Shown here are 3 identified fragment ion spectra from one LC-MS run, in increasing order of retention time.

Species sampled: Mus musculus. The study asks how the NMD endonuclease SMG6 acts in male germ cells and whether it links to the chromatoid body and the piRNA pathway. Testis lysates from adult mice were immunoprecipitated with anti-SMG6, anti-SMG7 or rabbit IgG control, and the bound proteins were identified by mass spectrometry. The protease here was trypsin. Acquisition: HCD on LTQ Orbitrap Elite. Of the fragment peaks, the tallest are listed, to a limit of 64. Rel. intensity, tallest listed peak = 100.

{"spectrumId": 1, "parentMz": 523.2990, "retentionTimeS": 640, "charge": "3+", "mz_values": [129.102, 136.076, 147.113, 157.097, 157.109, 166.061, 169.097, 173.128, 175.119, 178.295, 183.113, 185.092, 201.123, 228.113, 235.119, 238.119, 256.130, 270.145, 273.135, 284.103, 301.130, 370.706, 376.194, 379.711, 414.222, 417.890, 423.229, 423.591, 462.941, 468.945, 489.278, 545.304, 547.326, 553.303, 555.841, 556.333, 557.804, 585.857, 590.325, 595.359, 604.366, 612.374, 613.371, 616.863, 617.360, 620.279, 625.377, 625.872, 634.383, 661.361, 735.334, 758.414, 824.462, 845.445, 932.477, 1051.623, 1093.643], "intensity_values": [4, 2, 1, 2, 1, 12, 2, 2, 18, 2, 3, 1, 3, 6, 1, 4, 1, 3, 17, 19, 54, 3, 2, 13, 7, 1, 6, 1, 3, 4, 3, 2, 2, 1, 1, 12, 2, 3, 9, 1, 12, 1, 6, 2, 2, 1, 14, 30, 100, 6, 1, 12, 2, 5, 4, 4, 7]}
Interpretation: YHPGTVALREIRR
Assignment confidence: highly likely
Lower-ranked matches: nothing close
PTMs: none; Monoisotopic mass: 1566.8743 Da; Protein's organism: Mus musculus; Order not fixed by the main ion series: G4-R12
Matched peaks: 175.12 y1, 585.86 y10^2, 634.38 y11^2, 468.95 y12^3, 301.13 b2, 157.11 y1-18, 625.38 y11-18^2, 625.87 y11-17^2, 489.28 b9-18^2, 273.14 a2, 173.13 internal-TV-28, 183.11 internal-TV-18, 201.12 internal-TV, 235.12 internal-HP, 238.12 internal-PGT-18, 256.13 internal-PGT, 136.08 imm. Y

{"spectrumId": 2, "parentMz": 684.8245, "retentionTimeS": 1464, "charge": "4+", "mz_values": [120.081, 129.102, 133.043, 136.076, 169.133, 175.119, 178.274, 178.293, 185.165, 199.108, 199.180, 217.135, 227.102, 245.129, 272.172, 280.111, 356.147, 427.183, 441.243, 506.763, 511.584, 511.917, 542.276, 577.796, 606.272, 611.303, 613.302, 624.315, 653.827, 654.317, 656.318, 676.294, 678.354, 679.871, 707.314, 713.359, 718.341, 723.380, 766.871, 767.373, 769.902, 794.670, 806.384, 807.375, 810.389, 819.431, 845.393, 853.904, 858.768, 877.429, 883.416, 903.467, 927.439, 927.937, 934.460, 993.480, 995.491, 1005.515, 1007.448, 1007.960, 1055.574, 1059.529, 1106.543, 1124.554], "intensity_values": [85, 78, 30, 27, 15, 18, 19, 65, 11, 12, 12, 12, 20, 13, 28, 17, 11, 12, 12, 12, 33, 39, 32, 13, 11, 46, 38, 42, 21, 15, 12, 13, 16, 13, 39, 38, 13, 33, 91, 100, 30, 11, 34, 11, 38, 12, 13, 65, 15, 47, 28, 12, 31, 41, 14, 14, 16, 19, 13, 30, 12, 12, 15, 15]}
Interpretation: SKGFGFVC[+57.0215]FSSPEEATKAVTEMNGR
Assignment confidence: almost certain
Lower-ranked matches: nothing close
PTMs: carbamidomethylation on C8; Monoisotopic mass: 2735.2683 Da; Order not fixed by the main ion series: S1-F6, E14-T16, E21-G24
Matched peaks: 175.12 y1, 606.27 y5, 707.31 y6, 806.38 y7, 877.43 y8, 1005.52 y9, 653.83 y12^2, 718.34 y13^2, 766.87 y14^2, 511.58 y14^3, 810.39 y15^2, 853.90 y16^2, 927.44 y17^2, 1007.45 y18^2, 624.32 b6, 723.38 b7, 883.42 b8, 845.39 y16-17^2, 199.11 b2-17, 227.10 internal-PE, 356.15 internal-PEE, 427.18 internal-PEEA, 120.08 imm. F, 133.04 imm. C(cam), 511.92 y14^3 M+1, 767.37 y14^2 M+1, 927.94 y17^2 M+1

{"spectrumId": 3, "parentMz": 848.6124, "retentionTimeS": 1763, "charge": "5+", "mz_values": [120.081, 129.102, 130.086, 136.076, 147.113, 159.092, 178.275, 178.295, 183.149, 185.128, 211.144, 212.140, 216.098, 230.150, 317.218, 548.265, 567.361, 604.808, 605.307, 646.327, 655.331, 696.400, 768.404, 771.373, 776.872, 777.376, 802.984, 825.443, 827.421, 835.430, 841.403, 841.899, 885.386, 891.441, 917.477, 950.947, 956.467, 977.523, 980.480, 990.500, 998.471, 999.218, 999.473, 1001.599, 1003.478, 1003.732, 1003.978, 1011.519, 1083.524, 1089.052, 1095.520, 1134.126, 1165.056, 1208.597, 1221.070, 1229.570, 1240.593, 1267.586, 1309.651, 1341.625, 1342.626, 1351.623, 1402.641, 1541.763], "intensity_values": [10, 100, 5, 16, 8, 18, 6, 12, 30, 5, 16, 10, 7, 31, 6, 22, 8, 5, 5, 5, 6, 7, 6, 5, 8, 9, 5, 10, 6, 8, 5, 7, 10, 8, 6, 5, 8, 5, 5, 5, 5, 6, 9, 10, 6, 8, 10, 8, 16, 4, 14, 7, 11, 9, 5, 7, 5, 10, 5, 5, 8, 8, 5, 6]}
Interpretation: TKPIWTRNPDDITNEEYGEFYKSLTNDWEEHLAVK
Assignment confidence: highly likely
Lower-ranked matches: nothing close
PTMs: none; Monoisotopic mass: 4238.0233 Da; Protein's organism: Mus musculus; Order not fixed by the main ion series: T1-K2, P3-E15, G18-E19, F20-Y21, S23-L24, N26-D27, H31-L32, A33-V34
Matched peaks: 147.11 y1, 317.22 y3, 567.36 y5, 696.40 y6, 825.44 y7, 1011.52 y8, 1240.59 y10, 1341.63 y11, 1541.76 y13, 771.37 y13^2, 835.43 y14^2, 990.50 y16^2, 1083.52 y18^2, 1165.06 y19^2, 1229.57 y20^2, 230.15 b2, 891.44 b15^2, 129.10 y1-18, 130.09 y1-17, 1221.07 y20-17^2, 1342.63 y22-17^2, 212.14 b2-18, 120.08 imm. F, 136.08 imm. Y, 159.09 imm. W